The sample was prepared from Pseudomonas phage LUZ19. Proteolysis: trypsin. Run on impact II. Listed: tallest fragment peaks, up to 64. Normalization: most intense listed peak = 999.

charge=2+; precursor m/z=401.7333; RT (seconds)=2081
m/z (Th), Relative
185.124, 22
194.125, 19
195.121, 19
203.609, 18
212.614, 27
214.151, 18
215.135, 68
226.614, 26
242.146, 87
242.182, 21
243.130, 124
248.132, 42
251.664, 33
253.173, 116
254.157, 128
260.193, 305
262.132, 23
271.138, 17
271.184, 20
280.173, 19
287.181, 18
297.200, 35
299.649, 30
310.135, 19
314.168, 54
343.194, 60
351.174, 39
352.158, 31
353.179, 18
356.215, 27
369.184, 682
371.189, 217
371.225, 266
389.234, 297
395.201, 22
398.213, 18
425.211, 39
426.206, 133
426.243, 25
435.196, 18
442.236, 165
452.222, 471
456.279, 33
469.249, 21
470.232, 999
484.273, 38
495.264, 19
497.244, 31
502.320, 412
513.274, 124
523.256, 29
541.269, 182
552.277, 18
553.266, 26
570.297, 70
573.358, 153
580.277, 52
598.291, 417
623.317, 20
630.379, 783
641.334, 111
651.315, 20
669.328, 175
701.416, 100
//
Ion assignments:
260.193  y2
389.234  y3
502.320  y4
251.664  y4^2
573.358  y5
287.181  y5^2
630.379  y6
701.416  y7
371.225  y3-H2O
314.168  int AIE
356.215  int IEL
371.189  int GAIE
Shortlist:
- TAGAIELK (near certain, 99%)
Modifications: none
Theoretical neutral mass: 801.4596 Da
Backbone bonds with an ion: 6 of 7
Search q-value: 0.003
Source protein: Major capsid protein (gp32, A9J7B7)
Organism: Pseudomonas phage
Neutral mass: 801.452 Da
Order taken from the database: L7-K8